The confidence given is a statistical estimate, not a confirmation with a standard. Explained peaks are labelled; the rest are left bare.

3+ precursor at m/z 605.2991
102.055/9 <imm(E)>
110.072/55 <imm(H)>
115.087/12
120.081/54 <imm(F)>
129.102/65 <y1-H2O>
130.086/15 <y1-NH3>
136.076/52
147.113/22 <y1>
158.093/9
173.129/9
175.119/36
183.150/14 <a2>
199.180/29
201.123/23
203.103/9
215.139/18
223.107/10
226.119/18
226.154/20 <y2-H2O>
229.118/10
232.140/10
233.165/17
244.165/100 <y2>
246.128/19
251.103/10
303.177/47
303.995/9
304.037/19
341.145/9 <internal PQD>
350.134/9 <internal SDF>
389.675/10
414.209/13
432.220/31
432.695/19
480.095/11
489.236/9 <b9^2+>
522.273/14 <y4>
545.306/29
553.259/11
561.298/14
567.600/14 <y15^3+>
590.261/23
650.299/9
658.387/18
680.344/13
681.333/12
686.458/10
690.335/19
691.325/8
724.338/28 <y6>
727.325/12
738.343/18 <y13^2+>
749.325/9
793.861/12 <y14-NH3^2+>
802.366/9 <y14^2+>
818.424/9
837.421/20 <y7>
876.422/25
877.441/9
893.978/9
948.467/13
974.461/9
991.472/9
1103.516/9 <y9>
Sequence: IPQDGSIEHISDFMPK
Certainty: 99%
Molecular formula: C80H124N20O26S; Monoisotopic mass: 1812.8716 Da; Precursor error: +2.1 ppm; Share of listed intensity explained: 41%; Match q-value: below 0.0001; Source protein: Exopolyphosphatase (ppx, A0AAI8QG52); Precursor neutral mass: 1812.875 Da; Order taken from the database: D4-I7, E8-H9, S11-D12, F13-M14

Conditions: Material from Helicobacter cinaedi CCUG 18818 = ATCC BAA-847 was analysed. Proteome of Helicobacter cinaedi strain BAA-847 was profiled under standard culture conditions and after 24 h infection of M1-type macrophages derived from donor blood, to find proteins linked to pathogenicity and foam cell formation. For digestion, trypsin was used. MS/MS acquired on Q Exactive HF.